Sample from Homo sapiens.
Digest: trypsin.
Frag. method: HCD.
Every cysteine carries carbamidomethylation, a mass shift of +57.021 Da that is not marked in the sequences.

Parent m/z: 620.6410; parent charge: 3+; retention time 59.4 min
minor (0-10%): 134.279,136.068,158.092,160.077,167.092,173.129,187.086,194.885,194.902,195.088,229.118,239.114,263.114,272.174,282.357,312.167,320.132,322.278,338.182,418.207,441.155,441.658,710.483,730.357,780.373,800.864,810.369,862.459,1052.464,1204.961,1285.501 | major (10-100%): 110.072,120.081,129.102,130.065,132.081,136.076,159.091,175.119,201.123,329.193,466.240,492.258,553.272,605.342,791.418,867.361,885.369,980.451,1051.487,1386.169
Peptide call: [Acetyl]-THGFDGLDLAWLYPGR (prob. 90%)
Mods: acetylation on the N-terminus | Chemical formula: C87H122N22O24 | Calculated monoisotopic mass: 1858.9002 Da | Bond coverage: 7 of 15 | Protein match: Chitinase-3-like protein 1 (CHI3L1, P36222) | Protein's organism: Homo sapiens
Fragment annotation: imm(H) at 110.072 | imm(F) at 120.081 | imm(Y) at 136.076 | y1-NH3 at 158.092 | imm(W) at 159.091 | internal-HG-CO at 167.092 | y1 at 175.119 | internal-HG at 195.088 | internal-LD-CO at 201.123 | internal-LD at 229.118 | b2-H2O at 263.114 | y3-NH3 at 312.167 | b3-H2O at 320.132 | y3 at 329.193 | y4 at 492.258 | y5 at 605.342 | y6 at 791.418 | y7 at 862.459 | b8-H2O at 867.361 | b8 at 885.369 | b9-H2O at 980.451 | b10-H2O at 1051.487